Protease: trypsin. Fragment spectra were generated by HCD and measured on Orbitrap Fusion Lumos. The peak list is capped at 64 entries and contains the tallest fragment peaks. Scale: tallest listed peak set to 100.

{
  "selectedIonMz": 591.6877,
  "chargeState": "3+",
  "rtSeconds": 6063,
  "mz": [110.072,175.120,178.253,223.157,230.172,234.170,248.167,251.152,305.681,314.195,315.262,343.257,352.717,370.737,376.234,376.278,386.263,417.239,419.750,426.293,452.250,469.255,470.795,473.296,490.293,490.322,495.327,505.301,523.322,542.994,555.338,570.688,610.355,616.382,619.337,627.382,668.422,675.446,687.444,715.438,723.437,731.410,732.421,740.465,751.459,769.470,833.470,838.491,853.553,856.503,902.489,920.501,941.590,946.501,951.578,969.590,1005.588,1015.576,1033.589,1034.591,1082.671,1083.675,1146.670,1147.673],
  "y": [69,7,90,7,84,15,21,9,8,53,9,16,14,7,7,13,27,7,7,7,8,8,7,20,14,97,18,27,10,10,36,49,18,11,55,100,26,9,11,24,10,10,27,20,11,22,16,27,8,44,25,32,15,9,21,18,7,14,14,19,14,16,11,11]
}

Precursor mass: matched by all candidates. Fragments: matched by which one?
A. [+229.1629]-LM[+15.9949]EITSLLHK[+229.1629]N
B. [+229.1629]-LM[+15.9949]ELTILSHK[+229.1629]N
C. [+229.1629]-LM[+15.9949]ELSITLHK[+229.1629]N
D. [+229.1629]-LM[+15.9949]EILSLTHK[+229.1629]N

Candidate A: [+229.1629]-LM[+15.9949]EITSLLHK[+229.1629]N.

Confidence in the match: 99%
Peak identities:
y2 +K[+229.1629]N 490.322
y3 +H 627.382
y3++ 314.195
y4 +L 740.465
y4++ 370.737
y5 +L 853.553
y6++ +S 470.795
b1 +[+229.1629]-L 343.257
b2 +M[+15.9949] 490.293
b3 +E 619.337
b4 +I 732.421
b5 +T 833.470
b6 +S 920.501
b7 +L 1033.589
b8 +L 1146.670
y2-NH3 473.296
y3-NH3 610.355
y3-NH3++ 305.681
y4-NH3 723.437
b2-CH4SO 426.293
b3-CH4SO 555.338
b4-CH4SO 668.422
b5-CH4SO 769.470
b6-CH4SO 856.503
b6-H2O 902.489
b7-CH4SO 969.590
b7-H2O 1015.576
b8-CH4SO 1082.671
a1 315.262
a7 1005.588
internal LH-CO 223.157
internal LH 251.152
internal HK[+229.1629] 495.327
imm H 110.072
tag ion 230.172
b8-CH4SO isotope 1083.675
b8 isotope 1147.673
Another precursor seems to contribute: [+229.1629]-FGAPLITNDGVTIAR (3+), giving y1 175.120, b3 505.301, y6 616.382, b5 715.438, y7 731.410, y9 946.501